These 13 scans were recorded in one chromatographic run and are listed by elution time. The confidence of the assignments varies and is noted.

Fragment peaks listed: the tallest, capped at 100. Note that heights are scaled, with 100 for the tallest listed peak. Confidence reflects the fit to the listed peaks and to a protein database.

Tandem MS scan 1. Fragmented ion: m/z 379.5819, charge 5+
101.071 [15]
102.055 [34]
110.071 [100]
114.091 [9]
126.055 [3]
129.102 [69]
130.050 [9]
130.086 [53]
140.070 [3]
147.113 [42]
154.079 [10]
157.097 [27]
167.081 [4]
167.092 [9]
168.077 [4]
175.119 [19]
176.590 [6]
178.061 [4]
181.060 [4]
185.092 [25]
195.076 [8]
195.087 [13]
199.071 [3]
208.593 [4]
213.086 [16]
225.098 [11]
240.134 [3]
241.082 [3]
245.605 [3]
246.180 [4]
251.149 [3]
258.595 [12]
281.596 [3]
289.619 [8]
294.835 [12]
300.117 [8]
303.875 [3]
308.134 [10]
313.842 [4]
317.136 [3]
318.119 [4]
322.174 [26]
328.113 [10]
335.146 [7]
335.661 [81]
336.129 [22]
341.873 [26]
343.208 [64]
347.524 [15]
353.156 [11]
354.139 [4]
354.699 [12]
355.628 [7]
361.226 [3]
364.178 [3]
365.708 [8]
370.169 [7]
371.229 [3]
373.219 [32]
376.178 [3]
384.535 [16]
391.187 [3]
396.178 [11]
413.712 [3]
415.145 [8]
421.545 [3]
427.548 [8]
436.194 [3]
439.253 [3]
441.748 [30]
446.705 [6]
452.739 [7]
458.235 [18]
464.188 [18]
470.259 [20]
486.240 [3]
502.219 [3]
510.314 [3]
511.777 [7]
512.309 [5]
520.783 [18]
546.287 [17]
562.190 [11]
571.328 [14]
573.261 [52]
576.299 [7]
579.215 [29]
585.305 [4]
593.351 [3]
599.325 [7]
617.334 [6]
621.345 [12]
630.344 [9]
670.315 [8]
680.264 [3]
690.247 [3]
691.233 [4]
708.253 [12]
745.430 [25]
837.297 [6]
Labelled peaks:
a1: 101.071
E immonium: 102.055
H immonium: 110.071
y1-H2O: 129.102
y1-NH3: 130.086
y1: 147.113
b3-H2O^2: 168.077
b2-NH3: 199.071
b5-H2O^2: 289.619
y8^3: 294.835
y9^3: 313.842
b3-H2O: 335.146
b3-NH3: 336.129
y10^3: 347.524
b3: 353.156
b6-H2O^2: 354.139
y7^2: 373.219
precursor-NH3^5: 376.178
y8^2: 441.748
b4-NH3: 464.188
y9^2: 470.259
y10-H2O^2: 511.777
y10^2: 520.783
y11-H2O^2: 576.299
b5-NH3: 579.215
y11^2: 585.305
b6-NH3: 708.253
y7: 745.430
b7-NH3: 837.297
Proposed peptides:
1. QSHQDEETGHGQRGSIK: good, 90%
Protein's organism: Homo sapiens; Residues whose order the peaks leave open: Q1-H3, Q4-E6, G11-I16
Another precursor seems to contribute: SPDDPAR, charge 2, m/z 379.18; its peaks: y1 175.119, b2 185.092, b3 300.117, y3 343.208, b4 415.145, y4 458.235, y5 573.261, y6 670.315

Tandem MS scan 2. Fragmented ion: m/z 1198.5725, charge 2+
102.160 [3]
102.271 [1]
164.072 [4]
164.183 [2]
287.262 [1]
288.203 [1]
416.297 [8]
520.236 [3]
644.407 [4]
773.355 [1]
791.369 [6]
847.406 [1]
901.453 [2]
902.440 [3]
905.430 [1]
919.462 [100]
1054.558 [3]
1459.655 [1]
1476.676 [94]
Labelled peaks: nothing assigned
Proposed peptides: no confident match

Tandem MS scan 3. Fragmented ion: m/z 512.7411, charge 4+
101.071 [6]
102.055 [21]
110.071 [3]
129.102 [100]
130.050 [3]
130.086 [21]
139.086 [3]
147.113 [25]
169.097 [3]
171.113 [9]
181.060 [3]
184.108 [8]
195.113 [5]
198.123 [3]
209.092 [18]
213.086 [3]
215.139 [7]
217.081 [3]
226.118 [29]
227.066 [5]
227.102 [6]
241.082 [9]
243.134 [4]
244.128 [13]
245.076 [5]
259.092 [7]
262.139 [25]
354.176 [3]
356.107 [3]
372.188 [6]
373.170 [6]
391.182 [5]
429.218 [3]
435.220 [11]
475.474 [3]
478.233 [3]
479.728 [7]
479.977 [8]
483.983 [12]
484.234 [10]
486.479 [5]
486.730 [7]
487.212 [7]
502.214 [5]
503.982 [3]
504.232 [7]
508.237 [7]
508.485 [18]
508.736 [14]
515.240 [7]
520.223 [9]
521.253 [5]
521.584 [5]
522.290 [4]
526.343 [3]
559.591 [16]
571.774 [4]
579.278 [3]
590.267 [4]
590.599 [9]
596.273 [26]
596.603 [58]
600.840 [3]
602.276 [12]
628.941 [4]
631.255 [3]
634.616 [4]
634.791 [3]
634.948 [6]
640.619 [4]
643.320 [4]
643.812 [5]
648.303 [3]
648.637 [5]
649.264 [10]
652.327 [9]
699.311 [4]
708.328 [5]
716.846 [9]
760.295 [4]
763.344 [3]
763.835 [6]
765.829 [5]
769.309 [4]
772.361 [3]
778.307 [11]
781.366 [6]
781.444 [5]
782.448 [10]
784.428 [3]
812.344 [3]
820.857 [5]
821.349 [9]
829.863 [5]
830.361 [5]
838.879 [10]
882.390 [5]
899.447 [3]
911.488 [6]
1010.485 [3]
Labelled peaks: nothing assigned
Proposed peptides: no peptide assigned

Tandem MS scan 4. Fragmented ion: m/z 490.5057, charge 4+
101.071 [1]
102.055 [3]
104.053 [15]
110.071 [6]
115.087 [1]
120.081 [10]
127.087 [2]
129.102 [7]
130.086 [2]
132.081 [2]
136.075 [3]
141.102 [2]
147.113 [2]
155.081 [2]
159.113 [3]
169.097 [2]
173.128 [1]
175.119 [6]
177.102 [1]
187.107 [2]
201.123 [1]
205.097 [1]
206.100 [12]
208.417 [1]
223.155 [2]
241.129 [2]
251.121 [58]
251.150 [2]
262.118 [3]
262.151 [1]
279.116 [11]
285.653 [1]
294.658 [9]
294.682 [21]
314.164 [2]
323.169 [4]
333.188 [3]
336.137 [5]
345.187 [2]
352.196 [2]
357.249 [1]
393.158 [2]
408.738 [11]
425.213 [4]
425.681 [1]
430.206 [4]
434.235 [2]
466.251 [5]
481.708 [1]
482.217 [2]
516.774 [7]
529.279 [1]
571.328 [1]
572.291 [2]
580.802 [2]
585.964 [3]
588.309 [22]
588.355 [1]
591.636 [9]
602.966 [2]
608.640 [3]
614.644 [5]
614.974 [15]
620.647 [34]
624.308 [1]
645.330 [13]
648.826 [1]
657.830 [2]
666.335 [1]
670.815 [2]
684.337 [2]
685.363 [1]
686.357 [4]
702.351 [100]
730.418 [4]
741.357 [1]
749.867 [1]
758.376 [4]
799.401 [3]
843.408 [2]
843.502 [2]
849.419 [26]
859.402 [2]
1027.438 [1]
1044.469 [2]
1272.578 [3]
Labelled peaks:
Q immonium: 101.071
a2: 159.113
b2-H2O: 169.097
y1: 175.119
b2: 187.107
b5-H2O^2: 262.151
y5^2: 294.682
internal-STR: 345.187
y6^2: 352.196
y7^2: 408.738
y8^2: 466.251
y9^2: 516.774
y5-NH3: 571.328
y10-NH3^2: 572.291
y10^2: 580.802
y5: 588.355
y16^3: 591.636
y17^3: 620.647
y12^2: 666.335
b7: 685.363
y6-NH3: 686.357
y14-NH3^2: 749.867
y14^2: 758.376
b8: 799.401
Proposed peptides:
1. VSTRPSGNQTDLDGSLRR: firm, 99%
Protein's organism: Homo sapiens; Residues whose order the peaks leave open: T3-R4, P5-S6, G14-R17

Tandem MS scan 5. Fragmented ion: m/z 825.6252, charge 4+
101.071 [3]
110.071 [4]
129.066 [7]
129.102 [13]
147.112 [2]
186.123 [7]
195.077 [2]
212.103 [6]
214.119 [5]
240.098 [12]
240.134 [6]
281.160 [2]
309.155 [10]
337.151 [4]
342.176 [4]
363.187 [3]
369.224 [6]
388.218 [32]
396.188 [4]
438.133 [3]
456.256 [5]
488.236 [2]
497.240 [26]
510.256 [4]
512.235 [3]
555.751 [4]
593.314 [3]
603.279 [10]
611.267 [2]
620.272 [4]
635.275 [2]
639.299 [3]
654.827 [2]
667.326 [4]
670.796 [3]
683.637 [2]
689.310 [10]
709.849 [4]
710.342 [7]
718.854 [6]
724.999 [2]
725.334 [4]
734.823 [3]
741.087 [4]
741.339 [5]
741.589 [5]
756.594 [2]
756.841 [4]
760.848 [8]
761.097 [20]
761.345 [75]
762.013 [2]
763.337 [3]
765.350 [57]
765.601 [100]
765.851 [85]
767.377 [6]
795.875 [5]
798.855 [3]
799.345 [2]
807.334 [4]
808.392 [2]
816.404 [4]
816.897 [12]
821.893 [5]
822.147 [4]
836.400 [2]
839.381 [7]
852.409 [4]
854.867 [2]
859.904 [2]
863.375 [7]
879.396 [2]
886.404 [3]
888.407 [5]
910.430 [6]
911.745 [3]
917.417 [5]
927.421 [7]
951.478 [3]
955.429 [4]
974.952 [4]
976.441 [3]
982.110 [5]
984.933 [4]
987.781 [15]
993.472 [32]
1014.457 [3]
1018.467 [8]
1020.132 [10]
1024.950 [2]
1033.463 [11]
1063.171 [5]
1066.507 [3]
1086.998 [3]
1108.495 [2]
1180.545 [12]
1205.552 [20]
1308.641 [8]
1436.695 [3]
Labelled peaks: nothing assigned
Proposed peptides: unassigned

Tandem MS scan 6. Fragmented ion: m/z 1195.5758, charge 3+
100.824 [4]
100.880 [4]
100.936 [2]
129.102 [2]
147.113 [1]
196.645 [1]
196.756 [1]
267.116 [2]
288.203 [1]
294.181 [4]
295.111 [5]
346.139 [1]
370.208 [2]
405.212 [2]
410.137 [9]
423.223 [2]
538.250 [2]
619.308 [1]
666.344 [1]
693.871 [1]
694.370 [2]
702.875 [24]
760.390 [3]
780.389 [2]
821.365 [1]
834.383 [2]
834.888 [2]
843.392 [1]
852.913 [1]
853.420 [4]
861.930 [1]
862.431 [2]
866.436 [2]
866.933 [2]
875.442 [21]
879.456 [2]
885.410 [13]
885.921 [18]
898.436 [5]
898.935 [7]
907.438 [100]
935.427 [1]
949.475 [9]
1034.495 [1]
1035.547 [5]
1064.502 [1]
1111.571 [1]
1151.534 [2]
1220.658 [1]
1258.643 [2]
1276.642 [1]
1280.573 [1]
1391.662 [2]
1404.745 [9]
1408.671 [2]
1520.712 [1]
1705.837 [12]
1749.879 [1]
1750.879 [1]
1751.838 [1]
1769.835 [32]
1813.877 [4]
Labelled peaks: nothing assigned
Proposed peptides: unidentified

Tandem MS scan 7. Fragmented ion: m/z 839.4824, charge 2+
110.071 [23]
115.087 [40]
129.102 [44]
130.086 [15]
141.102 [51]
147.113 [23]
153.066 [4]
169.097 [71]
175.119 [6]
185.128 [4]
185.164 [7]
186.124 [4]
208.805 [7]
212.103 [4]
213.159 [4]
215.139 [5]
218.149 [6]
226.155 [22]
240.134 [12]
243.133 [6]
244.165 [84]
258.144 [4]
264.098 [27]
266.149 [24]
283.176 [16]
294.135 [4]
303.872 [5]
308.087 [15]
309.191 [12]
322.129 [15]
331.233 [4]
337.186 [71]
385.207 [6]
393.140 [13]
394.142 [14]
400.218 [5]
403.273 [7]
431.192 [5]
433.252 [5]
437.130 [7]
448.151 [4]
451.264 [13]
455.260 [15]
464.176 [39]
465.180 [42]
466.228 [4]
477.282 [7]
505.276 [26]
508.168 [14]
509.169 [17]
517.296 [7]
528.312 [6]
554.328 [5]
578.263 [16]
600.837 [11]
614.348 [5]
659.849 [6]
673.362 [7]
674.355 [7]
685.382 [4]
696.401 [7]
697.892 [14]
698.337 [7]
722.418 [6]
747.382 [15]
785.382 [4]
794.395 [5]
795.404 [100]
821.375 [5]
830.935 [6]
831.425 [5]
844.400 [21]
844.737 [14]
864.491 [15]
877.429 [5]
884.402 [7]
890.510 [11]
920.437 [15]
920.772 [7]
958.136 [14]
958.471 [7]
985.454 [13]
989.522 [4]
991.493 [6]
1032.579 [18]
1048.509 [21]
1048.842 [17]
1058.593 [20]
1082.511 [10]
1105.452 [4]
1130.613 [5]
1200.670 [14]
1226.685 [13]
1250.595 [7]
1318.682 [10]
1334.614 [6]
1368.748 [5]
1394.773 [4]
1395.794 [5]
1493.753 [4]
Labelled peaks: nothing assigned
Proposed peptides: unknown

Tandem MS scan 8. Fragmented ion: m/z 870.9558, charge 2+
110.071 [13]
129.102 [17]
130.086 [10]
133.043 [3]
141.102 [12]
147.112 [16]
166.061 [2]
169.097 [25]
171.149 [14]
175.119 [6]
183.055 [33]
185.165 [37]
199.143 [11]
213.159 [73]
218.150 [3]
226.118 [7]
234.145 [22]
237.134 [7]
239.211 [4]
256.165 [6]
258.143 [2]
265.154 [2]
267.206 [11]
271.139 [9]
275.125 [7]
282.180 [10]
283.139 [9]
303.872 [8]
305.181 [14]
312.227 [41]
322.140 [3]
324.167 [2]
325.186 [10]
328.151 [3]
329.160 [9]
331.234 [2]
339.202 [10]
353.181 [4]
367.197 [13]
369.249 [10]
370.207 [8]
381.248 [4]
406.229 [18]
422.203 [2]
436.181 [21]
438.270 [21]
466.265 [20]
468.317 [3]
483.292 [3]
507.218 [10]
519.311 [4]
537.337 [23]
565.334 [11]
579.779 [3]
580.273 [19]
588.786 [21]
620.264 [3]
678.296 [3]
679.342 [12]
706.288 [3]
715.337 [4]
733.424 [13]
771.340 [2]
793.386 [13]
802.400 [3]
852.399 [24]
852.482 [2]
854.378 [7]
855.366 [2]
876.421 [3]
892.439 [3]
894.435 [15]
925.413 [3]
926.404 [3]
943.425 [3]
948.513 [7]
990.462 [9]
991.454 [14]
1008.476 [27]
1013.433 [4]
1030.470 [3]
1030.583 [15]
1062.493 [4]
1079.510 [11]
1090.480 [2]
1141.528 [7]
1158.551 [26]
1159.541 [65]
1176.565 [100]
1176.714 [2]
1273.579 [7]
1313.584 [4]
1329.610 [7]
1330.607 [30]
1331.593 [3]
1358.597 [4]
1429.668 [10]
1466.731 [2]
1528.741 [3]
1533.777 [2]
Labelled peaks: nothing assigned
Proposed peptides: unassigned

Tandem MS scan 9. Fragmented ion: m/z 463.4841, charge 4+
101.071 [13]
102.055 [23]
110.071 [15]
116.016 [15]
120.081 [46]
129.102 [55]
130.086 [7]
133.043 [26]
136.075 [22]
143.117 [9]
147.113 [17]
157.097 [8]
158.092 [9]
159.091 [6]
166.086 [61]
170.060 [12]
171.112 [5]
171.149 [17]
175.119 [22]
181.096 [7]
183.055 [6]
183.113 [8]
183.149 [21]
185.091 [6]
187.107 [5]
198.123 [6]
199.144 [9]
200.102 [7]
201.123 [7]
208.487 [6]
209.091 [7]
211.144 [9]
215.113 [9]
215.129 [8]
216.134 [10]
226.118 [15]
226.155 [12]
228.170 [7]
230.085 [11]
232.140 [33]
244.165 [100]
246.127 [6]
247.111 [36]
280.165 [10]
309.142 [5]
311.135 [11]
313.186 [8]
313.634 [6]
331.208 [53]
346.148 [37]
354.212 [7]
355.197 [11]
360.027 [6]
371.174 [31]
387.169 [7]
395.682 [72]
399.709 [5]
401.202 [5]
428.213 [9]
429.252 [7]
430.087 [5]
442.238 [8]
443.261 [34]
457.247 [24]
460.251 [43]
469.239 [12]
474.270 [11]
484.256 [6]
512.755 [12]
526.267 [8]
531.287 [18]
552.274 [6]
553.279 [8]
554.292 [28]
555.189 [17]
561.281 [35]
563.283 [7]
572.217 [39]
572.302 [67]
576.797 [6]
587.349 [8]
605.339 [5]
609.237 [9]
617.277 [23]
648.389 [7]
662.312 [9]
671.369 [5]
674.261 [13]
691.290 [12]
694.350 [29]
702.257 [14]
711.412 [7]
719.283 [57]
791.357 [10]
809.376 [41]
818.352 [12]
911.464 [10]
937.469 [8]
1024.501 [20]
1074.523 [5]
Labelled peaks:
E immonium: 102.055
C(cam) immonium: 133.043
Y immonium: 136.075
y1-NH3: 158.092
y1: 175.119
b2-CH4SO: 183.113
y2-NH3: 215.113
y2: 232.140
b2: 247.111
b3-CH4SO: 280.165
internal-PSK: 313.186
y3: 331.208
internal-PIC(+57.02): 371.174
internal-PSKD: 428.213
a4: 429.252
y4-H2O: 442.238
b4: 457.247
y4: 460.251
y8^2: 469.239
internal-PIC(+57.02)L: 484.256
y9^2: 512.755
y5: 531.287
y10-H2O^2: 552.274
b5-CH4SO: 553.279
y10^2: 561.281
b5: 617.277
internal-PSKDYA: 662.312
y6: 694.350
y7: 809.376
y8: 937.469
y9: 1024.501
Proposed peptides:
1. VM(+15.99)PIC(+57.02)LPSKDYAEVGR: firm, 99%
Protein's organism: Homo sapiens; Residues whose order the peaks leave open: V1-M2, P3-I4

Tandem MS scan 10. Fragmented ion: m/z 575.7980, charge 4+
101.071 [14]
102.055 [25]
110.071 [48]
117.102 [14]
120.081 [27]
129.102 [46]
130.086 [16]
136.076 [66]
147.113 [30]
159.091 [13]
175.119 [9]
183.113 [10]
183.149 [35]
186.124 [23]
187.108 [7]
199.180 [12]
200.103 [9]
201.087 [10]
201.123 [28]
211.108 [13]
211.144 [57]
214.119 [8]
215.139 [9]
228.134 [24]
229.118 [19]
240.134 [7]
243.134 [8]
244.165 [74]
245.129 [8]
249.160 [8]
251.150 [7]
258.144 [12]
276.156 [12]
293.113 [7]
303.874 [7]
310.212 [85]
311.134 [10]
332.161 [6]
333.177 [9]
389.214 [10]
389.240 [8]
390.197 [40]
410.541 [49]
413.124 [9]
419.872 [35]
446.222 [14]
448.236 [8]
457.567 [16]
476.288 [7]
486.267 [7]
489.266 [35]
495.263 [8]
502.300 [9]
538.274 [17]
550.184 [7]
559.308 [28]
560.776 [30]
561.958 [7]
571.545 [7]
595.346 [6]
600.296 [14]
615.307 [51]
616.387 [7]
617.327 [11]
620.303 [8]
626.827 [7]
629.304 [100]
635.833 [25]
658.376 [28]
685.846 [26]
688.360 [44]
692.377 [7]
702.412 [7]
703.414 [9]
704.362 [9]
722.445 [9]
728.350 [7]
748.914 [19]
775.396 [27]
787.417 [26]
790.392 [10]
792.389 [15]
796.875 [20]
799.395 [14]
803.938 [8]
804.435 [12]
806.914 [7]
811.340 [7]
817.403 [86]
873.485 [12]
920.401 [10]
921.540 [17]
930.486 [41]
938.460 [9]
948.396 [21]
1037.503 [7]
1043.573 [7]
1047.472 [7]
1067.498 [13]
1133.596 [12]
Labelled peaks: nothing assigned
Proposed peptides: unknown
Several fragments fit a peptide of similar m/z: FKEVAEAYEVLSDPK, charge 3, m/z 575.63; its peaks: y1 147.113, y2 244.165, y4 446.222, y5 559.308, y6 658.376, b6 704.362, b7 775.396, y7 787.417, b8 938.460, b9 1067.498

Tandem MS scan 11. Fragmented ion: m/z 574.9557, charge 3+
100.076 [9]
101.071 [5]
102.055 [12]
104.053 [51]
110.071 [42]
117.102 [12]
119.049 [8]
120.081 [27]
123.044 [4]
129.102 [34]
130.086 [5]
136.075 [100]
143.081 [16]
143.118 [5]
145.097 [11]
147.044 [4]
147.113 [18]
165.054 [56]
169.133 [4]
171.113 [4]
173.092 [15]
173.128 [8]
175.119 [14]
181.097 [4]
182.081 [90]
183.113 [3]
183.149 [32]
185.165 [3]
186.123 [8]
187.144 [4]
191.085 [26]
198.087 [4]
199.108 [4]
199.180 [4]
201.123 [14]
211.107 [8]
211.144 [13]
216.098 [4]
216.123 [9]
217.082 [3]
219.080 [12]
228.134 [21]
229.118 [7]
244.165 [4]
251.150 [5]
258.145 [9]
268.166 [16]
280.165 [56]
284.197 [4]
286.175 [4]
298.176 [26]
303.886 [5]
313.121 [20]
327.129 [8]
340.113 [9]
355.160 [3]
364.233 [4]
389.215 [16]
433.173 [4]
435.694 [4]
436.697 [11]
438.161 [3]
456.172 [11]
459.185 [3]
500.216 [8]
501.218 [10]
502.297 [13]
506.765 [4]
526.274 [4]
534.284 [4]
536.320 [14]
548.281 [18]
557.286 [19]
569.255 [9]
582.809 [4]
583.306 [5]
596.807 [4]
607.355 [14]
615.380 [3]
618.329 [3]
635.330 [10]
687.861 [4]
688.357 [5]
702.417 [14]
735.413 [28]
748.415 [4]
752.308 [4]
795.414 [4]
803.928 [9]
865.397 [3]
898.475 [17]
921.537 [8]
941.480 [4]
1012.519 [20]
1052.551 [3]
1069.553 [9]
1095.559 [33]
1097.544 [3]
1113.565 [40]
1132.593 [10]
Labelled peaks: nothing assigned
Proposed peptides: no reliable match

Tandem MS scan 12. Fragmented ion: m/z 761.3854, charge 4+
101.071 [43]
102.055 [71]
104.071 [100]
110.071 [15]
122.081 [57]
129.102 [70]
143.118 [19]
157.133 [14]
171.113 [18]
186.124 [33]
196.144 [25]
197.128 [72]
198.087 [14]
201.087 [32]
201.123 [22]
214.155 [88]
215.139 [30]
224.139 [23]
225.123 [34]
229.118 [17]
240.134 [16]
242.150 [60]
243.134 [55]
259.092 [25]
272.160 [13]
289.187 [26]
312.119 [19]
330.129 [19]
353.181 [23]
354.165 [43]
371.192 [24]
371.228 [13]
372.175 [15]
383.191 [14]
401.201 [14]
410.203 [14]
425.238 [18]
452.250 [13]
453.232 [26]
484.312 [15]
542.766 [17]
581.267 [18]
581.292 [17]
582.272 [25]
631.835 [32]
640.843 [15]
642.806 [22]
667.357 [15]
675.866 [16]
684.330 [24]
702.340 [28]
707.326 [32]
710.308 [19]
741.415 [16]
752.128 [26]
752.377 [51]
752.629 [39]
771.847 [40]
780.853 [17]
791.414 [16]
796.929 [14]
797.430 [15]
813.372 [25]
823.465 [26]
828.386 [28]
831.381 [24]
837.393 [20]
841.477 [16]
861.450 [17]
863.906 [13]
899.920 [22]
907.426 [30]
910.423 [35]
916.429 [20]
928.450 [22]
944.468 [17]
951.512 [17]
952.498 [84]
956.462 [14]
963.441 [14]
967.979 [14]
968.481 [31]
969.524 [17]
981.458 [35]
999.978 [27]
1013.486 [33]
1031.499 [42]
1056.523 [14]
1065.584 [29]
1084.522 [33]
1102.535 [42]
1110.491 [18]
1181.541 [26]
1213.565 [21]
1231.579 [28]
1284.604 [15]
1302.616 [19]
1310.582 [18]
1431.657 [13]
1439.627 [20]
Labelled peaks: nothing assigned
Proposed peptides: unassigned

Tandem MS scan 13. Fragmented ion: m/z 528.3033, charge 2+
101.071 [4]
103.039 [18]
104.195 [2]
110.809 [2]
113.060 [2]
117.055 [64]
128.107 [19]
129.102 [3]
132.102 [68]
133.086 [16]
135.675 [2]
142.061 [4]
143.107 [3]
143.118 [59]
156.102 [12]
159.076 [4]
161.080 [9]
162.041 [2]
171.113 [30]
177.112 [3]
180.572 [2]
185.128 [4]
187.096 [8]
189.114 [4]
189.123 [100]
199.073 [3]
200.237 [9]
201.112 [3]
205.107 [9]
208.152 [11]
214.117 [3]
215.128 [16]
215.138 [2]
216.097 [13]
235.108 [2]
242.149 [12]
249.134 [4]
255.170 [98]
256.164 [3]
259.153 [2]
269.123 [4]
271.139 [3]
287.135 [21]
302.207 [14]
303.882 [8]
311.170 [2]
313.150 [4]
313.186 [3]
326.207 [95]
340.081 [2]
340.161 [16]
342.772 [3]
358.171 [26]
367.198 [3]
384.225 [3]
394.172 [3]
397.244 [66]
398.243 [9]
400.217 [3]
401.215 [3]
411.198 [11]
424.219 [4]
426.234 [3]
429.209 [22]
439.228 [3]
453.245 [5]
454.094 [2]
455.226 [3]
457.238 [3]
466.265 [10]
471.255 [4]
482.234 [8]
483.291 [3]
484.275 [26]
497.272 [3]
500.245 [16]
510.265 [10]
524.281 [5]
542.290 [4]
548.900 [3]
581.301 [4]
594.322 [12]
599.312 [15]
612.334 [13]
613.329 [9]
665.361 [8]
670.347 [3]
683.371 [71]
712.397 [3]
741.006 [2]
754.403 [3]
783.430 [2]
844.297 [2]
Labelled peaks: nothing assigned
Proposed peptides: no reliable match

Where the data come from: The sample under study is from Homo sapiens. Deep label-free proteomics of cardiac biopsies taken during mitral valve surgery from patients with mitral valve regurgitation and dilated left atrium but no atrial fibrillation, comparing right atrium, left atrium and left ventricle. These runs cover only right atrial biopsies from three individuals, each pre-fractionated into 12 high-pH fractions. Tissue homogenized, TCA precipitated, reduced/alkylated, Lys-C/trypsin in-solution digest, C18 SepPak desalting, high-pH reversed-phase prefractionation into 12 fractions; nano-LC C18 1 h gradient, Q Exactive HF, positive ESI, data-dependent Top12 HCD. Sample conditions: material: right atrium biopsy; clinical group: mitral valve regurgitation; fraction: 3. Cleaved with trypsin. The fragmentation method was HCD.